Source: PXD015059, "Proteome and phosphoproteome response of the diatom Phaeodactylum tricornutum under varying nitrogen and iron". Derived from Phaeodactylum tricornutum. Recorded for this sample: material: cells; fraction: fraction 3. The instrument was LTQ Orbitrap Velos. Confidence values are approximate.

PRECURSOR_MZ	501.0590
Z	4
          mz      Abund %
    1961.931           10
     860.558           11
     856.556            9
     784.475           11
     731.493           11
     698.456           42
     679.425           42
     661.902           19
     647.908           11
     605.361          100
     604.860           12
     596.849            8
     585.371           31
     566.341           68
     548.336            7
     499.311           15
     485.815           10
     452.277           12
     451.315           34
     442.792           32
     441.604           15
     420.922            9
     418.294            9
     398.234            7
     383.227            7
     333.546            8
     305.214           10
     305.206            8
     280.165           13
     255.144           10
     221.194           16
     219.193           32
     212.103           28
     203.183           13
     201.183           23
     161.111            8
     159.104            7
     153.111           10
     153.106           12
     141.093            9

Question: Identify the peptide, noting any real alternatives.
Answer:
- (itraq8)-FK(itraq8)NPNILDK(itraq8) (0.99)

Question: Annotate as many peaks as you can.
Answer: 451.315 y1 | 566.341 y2 | 679.425 y3 | 280.165 y7++++ | 452.277 b1 | 442.792 b2++ | 548.336 b4++ | 605.361 b5++ | 661.902 b6++ | 596.849 b5-NH3++ | 212.103 internal NP | 305.214 whole tag